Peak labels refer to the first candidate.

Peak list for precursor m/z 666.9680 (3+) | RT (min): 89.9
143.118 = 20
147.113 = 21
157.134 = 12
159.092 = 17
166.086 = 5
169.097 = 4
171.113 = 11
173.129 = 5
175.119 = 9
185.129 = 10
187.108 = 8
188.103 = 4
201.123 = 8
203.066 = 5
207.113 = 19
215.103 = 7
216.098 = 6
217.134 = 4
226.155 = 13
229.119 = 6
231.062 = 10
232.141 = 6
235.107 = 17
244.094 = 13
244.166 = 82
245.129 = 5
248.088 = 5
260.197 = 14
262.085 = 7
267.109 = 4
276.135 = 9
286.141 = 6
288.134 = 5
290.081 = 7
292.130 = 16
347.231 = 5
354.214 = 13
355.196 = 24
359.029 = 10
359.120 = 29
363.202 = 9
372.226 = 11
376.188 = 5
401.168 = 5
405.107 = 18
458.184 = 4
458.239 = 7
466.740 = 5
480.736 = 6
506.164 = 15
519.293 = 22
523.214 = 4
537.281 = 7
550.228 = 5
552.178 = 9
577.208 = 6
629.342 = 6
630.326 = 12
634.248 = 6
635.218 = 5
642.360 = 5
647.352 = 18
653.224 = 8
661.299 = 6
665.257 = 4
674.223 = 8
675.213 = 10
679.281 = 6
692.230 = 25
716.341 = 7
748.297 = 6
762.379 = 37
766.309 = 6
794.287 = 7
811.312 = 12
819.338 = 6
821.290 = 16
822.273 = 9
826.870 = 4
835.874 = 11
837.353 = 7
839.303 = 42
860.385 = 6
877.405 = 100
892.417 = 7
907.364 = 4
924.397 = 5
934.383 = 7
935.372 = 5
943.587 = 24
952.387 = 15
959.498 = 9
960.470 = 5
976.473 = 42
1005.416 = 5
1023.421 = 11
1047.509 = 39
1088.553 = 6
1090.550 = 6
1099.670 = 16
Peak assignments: 147.113 y1, 244.166 y2, 372.226 y3, 519.293 y4, 647.352 y5, 762.379 y6, 877.405 y7, 976.473 y8, 1047.509 y9, 288.134 b2, 577.208 b4, 692.230 b5, 839.303 b6, 952.387 b7, 1023.421 b8, 226.155 y2-H2O, 354.214 y3-H2O, 355.196 y3-NH3, 630.326 y5-NH3, 860.385 y7-NH3, 674.223 b5-H2O, 821.290 b6-H2O, 934.383 b7-H2O, 1005.416 b8-H2O, 811.312 a6, 924.397 a7, 661.299 prec-NH3+++, 143.118 internal-AV-CO, 157.134 internal-LA-CO, 171.113 internal-AV, 185.129 internal-LA, 187.108 internal-VD-CO, 203.066 internal-DD-CO, 215.103 internal-VD, 216.098 internal-DQ-CO, 231.062 internal-DD, 244.094 internal-DQ, 262.085 internal-TC[Carbamidomethyl], 276.135 internal-QF, 286.141 internal-AVD, 290.081 internal-C[Carbamidomethyl]E, 359.120 internal-DDQ, 376.188 internal-DFL, 401.168 internal-AVDD, 405.107 internal-C[Carbamidomethyl]ED, 458.184 internal-VDDQ, 552.178 internal-C[Carbamidomethyl]EDF, 159.092 immonium W
Peptide call: WTC[Carbamidomethyl]EDFLAVDDQFQPK (high)
Mods: carbamidomethylation on C3
Formula: C90H127N21O29S
Explained intensity: 67%
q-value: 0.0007
From protein: Probable acid stress chaperone HdeA (hdeA, A0ABX6EJ50)
Residues the ladder does not order: W1-T2, C3-E4

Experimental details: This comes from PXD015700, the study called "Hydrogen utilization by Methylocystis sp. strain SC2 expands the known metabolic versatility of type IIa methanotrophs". This sample is of Methylocystis hydrogenophila origin. Conditions of this sample: strain: SC2; material: cells. Protein cleavage by trypsin. MS/MS acquired on Q Exactive.